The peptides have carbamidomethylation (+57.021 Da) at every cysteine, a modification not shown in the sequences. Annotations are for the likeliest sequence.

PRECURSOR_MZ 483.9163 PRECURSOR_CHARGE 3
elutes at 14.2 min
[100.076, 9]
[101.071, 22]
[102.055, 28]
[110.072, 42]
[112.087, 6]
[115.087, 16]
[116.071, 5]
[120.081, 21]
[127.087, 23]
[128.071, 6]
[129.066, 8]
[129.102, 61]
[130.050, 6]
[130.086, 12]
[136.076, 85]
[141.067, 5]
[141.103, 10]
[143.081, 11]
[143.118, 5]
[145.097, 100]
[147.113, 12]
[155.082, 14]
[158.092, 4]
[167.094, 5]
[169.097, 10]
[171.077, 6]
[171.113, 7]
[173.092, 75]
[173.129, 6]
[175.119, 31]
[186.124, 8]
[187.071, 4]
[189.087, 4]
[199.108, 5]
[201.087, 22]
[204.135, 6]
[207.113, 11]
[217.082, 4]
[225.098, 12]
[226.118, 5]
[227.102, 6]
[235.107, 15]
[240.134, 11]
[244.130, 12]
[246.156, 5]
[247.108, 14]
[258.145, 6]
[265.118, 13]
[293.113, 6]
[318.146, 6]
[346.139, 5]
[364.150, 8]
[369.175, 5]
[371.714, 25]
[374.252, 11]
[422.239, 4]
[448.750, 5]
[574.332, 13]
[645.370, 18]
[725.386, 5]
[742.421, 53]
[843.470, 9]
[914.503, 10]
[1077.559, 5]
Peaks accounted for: 175.119 y1 +R | 246.156 y2 +A | 374.252 y3 +K | 574.332 y5 +AE | 645.370 y6 +A | 742.421 y7 +P | 371.714 y7²⁺ | 843.470 y8 +T | 422.239 y8²⁺ | 914.503 y9 +A | 1077.559 y10 +Y | 173.092 b2 +TA | 244.130 b3 +A | 158.092 y1-NH3 | 725.386 y7-NH3 | 448.750 y9-H2O²⁺ | 155.082 b2-H2O | 226.118 b3-H2O | 145.097 a2 | 115.087 int. AA-CO | 141.103 int. PA-CO | 143.081 int. AA | 169.097 int. PA | 171.113 int. TP-CO | 199.108 int. TP | 201.087 int. AE | 207.113 int. YA-CO | 235.107 int. YA | 240.134 int. PAA | 258.145 int. EK | 265.118 int. EY-CO | 293.113 int. EY | 346.139 int. AEY-H2O | 364.150 int. AEY | 369.175 int. PAAE | 102.055 imm E | 112.087 imm R-NH3 | 136.076 imm Y
Proposed sequence: TAAEYATPAAEKAR
Certainty: secure
Alternative assignments: none
Modified residues: none; Chemical formula: C62H100N18O22; Theoretical neutral mass: 1448.7260 Da; Precursor error: +0.8 ppm; Cleavages seen: 11 of 13; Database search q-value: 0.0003; Precursor neutral mass: 1448.727 Da

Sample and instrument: Proteins were subjected to digestion with trypsin. Which fragmentation method? HCD.